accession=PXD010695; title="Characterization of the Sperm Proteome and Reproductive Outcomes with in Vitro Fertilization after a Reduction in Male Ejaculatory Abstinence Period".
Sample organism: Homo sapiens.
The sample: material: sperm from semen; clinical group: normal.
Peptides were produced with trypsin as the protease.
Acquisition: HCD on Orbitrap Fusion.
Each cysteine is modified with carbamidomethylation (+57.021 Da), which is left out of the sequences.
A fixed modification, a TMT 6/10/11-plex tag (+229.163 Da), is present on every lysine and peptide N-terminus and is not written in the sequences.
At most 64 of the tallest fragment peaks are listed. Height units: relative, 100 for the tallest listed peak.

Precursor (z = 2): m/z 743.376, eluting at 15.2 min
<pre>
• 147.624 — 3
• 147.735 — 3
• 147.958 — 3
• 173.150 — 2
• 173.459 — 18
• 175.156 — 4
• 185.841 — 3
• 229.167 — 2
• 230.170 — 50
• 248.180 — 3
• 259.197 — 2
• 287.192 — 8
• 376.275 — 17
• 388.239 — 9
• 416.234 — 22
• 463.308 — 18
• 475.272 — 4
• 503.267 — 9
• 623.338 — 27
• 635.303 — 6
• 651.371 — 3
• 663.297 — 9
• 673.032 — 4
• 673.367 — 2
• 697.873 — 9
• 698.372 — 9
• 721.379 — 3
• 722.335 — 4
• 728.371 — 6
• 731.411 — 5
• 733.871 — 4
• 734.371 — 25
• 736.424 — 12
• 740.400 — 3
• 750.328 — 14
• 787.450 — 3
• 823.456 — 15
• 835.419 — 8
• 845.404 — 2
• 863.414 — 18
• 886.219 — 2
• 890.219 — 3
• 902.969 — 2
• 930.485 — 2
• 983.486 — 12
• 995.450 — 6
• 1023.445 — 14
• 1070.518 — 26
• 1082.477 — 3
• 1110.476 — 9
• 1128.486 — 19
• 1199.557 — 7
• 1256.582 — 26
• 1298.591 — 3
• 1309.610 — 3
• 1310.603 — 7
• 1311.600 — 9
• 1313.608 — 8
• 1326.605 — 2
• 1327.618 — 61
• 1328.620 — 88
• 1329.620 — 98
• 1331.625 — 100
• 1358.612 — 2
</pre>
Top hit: GESCSLCSK
Certainty: high
Elemental formula: C54[13C]8H106N14[15N]2O21S2; Theoretical neutral mass: 1484.7369 Da; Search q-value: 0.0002; Protein match: GLIPR1-like protein 1 (GLIPR1L1, Q6UWM5); Location: 186-194; Species: Homo sapiens; Observed mass: 1484.737 Da; Residues whose order the peaks leave open: none
Fragment assignments:
* 230.17 = intact tag
* 259.20 = a1
* 287.19 = b1
* 376.28 = y1
* 388.24 = a2
* 416.23 = b2
* 463.31 = y2
* 475.27 = a3
* 503.27 = b3
* 623.34 = y3
* 635.30 = a4
* 663.30 = b4
* 722.34 = a5
* 734.37 = parent-H2O²⁺
* 736.42 = y4
* 750.33 = b5
* 823.46 = y5
* 835.42 = a6
* 845.40 = b6-H2O
* 863.41 = b6
* 983.49 = y6
* 995.45 = a7
* 1023.45 = b7
* 1070.52 = y7
* 1082.48 = a8
* 1110.48 = b8
* 1199.56 = y8